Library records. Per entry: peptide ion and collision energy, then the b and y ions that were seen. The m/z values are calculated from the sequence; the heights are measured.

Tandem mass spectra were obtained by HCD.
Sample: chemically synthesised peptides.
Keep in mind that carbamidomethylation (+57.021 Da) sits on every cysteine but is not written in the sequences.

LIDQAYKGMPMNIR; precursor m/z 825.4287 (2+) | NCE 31
175.119,10 "y1"; 227.175,14 "b2"; 342.202,10 "b3"; 470.261,5 "b4";
541.298,17 "b5"; 590.802,5 "y10^2+"; 630.339,45 "y5"; 654.831,17 "y11^2+";
704.361,7 "b6"; 712.345,35 "y12^2+"; 761.380,16 "y6"; 768.887,11 "y13^2+";
818.401,100 "y7"; 889.478,8 "b8"; 946.496,50 "y8"; 1020.518,9 "b9";
1109.559,53 "y9"; 1117.571,3 "b10"; 1180.597,30 "y10"; 1308.655,6 "y11";
1423.682,19 "y12"

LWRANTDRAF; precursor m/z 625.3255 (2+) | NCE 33
166.086,35 "y1"; 237.123,16 "y2"; 300.171,28 "b2"; 393.224,100 "y3";
456.272,23 "b3"; 475.744,21 "y8^2+"; 507.267,93 "b8^2+"; 508.251,10 "y4";
527.309,6 "b4"; 542.786,19 "b9^2+"; 568.783,13 "y9^2+"; 609.299,12 "y5";
641.352,9 "b5"; 723.342,25 "y6"; 742.399,6 "b6"; 794.379,64 "y7";
857.426,91 "b7"

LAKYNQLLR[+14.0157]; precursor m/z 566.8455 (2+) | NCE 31
185.128,7 "b2"; 189.135,14 "y1"; 302.219,6 "y2"; 313.223,4 "b3";
415.303,6 "y3"; 474.785,92 "y7^2+"; 476.287,11 "b4"; 510.303,40 "y8^2+";
543.361,10 "y4"; 590.330,1 "b5"; 657.404,46 "y5"; 718.388,1 "b6";
820.468,100 "y6"; 831.472,2 "b7"; 948.562,26 "y7"; 1019.600,6 "y8"

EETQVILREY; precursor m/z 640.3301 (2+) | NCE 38
182.081,6 "y1"; 259.092,21 "b2"; 311.124,2 "y2"; 360.140,3 "b3";
467.225,34 "y3"; 488.199,3 "b4"; 580.309,58 "y4"; 587.267,2 "b5";
693.393,100 "y5"; 792.461,74 "y6"; 920.520,24 "y7"; 969.536,2 "b8";
1021.568,26 "y8"; 1150.610,2 "y9"

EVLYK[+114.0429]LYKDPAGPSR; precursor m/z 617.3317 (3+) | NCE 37
175.119,7 "y1"; 229.118,15 "b2"; 292.661,7 "y6^2+"; 359.204,3 "y3";
414.222,2 "y8^2+"; 416.225,17 "y4"; 487.262,15 "y5"; 552.296,2 "y10^2+";
584.315,100 "y6"; 673.365,9 "y11^2+"; 699.342,13 "y7"; 754.896,5 "y12^2+";
811.438,5 "y13^2+"; 827.437,9 "y8"; 990.500,14 "y9"; 1103.584,13 "y10";
1345.722,2 "y11"

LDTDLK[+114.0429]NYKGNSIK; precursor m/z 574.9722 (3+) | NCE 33
147.113,42 "y1"; 229.118,65 "b2"; 260.197,12 "y2"; 323.698,1 "y6^2+";
330.166,9 "b3"; 347.229,11 "y3"; 405.229,2 "y7^2+"; 445.193,13 "b4";
461.272,7 "y4"; 462.251,6 "y8^2+"; 518.293,53 "y5"; 558.277,2 "b5";
583.320,52 "y9^2+"; 639.862,69 "y10^2+"; 646.388,29 "y6"; 697.375,47 "y11^2+";
732.360,3 "b12^2+"; 747.899,100 "y12^2+"; 788.902,2 "b13^2+"; 805.413,97 "y13^2+";
809.452,28 "y7"; 923.495,70 "y8"; 1165.632,21 "y9"; 1278.716,4 "y10";
1463.713,2 "b12"

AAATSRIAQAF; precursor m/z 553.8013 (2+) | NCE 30
143.081,78 "b2"; 166.086,100 "y1"; 214.119,23 "b3"; 237.123,64 "y2";
315.166,9 "b4"; 336.195,2 "b7^2+"; 365.182,7 "y3"; 371.714,5 "b8^2+";
435.743,33 "b9^2+"; 471.262,13 "b10^2+"; 558.299,16 "b6"; 671.383,22 "b7";
705.404,7 "y6"; 742.421,50 "b8"; 792.436,32 "y7"; 870.479,82 "b9";
893.484,43 "y8"; 941.516,37 "b10"; 964.521,60 "y9"; 1035.558,5 "y10"

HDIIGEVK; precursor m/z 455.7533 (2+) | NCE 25
147.113,48 "y1"; 246.181,86 "y2"; 253.093,62 "b2"; 366.177,24 "b3";
432.245,14 "y4"; 479.261,19 "b4"; 536.283,10 "b5"; 545.329,19 "y5";
658.413,48 "y6"; 665.325,100 "b6"; 764.394,29 "b7"; 773.440,71 "y7"

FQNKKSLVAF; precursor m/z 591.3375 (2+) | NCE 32
166.086,96 "y1"; 237.123,100 "y2"; 276.134,89 "b2"; 336.192,5 "y3";
367.203,4 "b6^2+"; 390.177,12 "b3"; 423.745,17 "b7^2+"; 449.276,2 "y4";
453.774,6 "y8^2+"; 473.279,31 "b8^2+"; 508.798,52 "b9^2+"; 517.803,27 "y9^2+";
646.367,16 "b5"; 664.403,19 "y6"; 733.399,13 "b6"; 792.498,13 "y7";
846.483,34 "b7"; 906.541,51 "y8"; 945.552,49 "b8"; 1016.589,13 "b9";
1034.599,4 "y9"

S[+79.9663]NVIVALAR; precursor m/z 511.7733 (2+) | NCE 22
175.119,3 "y1"; 246.156,11 "y2"; 282.049,7 "b2"; 321.719,2 "y6^2+";
359.240,9 "y3"; 371.253,4 "y7^2+"; 381.117,37 "b3"; 430.277,36 "y4";
494.201,12 "b4"; 529.346,77 "y5"; 593.269,3 "b5"; 642.430,100 "y6";
741.498,10 "y7"; 777.391,1 "b7"

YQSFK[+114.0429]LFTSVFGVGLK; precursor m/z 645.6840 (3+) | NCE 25
147.113,6 "y1"; 159.113,3 "y3^2+"; 292.129,76 "b2"; 310.692,2 "y6^2+";
317.218,15 "y3"; 360.226,4 "y7^2+"; 379.161,11 "b3"; 384.687,3 "b5^2+";
403.742,2 "y8^2+"; 416.287,3 "y4"; 441.229,6 "b6^2+"; 454.266,13 "y9^2+";
473.308,31 "y5"; 514.764,10 "b7^2+"; 526.230,5 "b4"; 527.800,7 "y10^2+";
565.287,12 "b8^2+"; 608.803,4 "b9^2+"; 620.377,100 "y6"; 658.338,3 "b10^2+";
705.411,17 "y12^2+"; 719.445,40 "y7"; 768.367,11 "b5"; 778.945,12 "y13^2+";
806.477,82 "y8"; 822.461,67 "y14^2+"; 838.428,7 "b14^2+"; 881.452,28 "b6";
886.491,6 "y15^2+"; 907.525,95 "y9"; 1028.520,13 "b7"; 1054.593,32 "y10";
1129.568,5 "b8"; 1167.677,15 "y11"

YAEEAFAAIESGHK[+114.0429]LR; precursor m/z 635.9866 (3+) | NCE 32
175.119,21 "y1"; 235.108,70 "b2"; 288.203,8 "y2"; 364.150,16 "b3";
406.230,11 "y6^2+"; 527.294,16 "y8^2+"; 530.341,24 "y3"; 562.812,39 "y9^2+";
598.331,57 "y10^2+"; 667.400,16 "y4"; 671.865,41 "y11^2+"; 707.383,38 "y12^2+";
724.421,29 "y5"; 771.905,27 "y13^2+"; 811.453,75 "y6"; 836.426,20 "y14^2+";
871.945,19 "y15^2+"; 940.496,100 "y7"; 1053.580,72 "y8"; 1124.617,58 "y9";
1195.654,37 "y10"; 1342.723,11 "y11"